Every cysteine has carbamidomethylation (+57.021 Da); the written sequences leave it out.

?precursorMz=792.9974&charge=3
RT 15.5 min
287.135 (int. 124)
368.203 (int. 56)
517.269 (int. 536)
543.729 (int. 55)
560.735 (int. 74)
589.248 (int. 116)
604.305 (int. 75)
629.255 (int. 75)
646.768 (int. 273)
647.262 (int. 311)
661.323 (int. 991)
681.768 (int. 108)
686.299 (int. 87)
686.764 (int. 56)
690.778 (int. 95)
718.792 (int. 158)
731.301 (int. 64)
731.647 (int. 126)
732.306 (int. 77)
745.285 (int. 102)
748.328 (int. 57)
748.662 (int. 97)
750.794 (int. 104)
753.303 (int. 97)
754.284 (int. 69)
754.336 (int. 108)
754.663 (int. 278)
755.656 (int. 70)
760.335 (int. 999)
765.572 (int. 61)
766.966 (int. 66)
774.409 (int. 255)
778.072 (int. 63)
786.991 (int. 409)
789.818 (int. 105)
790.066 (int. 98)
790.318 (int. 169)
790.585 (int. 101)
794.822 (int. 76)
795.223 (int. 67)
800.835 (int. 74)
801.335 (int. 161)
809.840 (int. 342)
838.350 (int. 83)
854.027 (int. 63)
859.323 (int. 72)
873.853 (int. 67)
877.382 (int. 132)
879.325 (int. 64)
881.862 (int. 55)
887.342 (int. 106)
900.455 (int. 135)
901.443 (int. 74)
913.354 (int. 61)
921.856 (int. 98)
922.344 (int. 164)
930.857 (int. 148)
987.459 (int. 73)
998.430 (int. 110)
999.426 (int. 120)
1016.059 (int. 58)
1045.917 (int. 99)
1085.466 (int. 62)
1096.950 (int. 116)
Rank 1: GQTPNHNQQDGDSGS[Phospho]LGSPSASR
Estimated probability: 0.98
Chemical formula: C89H142N33O42P
Theoretical neutral mass: 2375.9728 Da
Precursor error: -1.0 ppm
Share of listed intensity explained: 66%
Source protein: Sphingomyelin phosphodiesterase 3 (SMPD3, Q9NY59)
Position in protein: 277-299
Precursor neutral mass: 2375.970 Da
Order not shown by the fragments: G1-Q2, P4-Q8, P19-R23
Fragment assignments:
287.135 → b(3)+
517.269 → y(5)+
560.735 → b(10)++
589.248 → b(11)++
604.305 → y(6)+
629.255 → y(13)++
646.768 → b(12)++
661.323 → y(7)+
681.768 → b(13)-NH3++
686.764 → y(14)++
718.792 → b(14)++
731.301 → y(21)+++
732.306 → b(7)-NH3+
750.794 → y(15)++
753.303 → b(15)-H3PO4++
760.335 → precursor-H3PO4+++
774.409 → y(8)+
786.991 → precursor-H2O+++
809.840 → b(16)-H3PO4++
838.350 → b(17)-H3PO4++
877.382 → b(8)+
881.862 → b(18)-H3PO4++
887.342 → b(17)++
900.455 → y(10)-H3PO4+
921.856 → b(18)-H2O++
922.344 → b(18)-NH3++
930.857 → b(18)++
998.430 → y(10)+
999.426 → y(10)+ M+1
1045.917 → y(20)++
1085.466 → y(11)+

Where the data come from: The sample is from Homo sapiens. Digestion enzyme: trypsin. Measurements were performed with autoflex as the instrument.